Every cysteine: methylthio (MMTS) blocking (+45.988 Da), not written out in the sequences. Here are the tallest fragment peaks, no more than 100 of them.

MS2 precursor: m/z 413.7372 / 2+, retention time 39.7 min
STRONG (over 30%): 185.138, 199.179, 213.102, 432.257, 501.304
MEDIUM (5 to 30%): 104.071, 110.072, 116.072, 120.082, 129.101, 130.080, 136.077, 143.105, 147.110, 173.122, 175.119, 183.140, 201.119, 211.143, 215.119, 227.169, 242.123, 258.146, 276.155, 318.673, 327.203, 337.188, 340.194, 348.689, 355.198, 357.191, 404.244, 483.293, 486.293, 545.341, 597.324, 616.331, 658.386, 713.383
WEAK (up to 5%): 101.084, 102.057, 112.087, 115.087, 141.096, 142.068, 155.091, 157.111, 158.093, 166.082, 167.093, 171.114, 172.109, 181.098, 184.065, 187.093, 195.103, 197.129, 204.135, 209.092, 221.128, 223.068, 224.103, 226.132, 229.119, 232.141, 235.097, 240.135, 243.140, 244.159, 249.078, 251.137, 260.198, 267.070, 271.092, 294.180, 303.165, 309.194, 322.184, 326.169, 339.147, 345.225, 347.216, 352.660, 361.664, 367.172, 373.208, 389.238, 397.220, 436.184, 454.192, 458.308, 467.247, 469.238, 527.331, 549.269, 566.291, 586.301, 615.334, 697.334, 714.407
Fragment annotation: [(147.110, "y(1) +K"), (260.198, "y(2) +I"), (404.244, "y(4) +GS"), (501.304, "y(5) +P"), (616.331, "y(6) +D"), (713.383, "y(7) +P"), (357.191, "y(7)^2"), (211.143, "b(2) +IP"), (326.169, "b(3) +D"), (129.101, "y(1)-H2O"), (483.293, "y(5)-H2O"), (549.269, "b(6)-H2O"), (240.135, "int GSI-H2O"), (258.146, "int GSI"), (355.198, "int PGSI"), (454.192, "int PDPGS")]
Sequences that fit:
1. IPDPGSIK [probable]
Modified residues: none
Molecular formula: C37H63N9O12
Explained intensity: 29%
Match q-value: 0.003
Residues whose order the peaks leave open: G5-S6

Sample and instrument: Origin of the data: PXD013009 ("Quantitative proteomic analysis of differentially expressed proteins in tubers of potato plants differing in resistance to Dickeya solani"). Sampled organism(s): Solanum tuberosum. Proteolysis was carried out with trypsin. The data come from Q Exactive.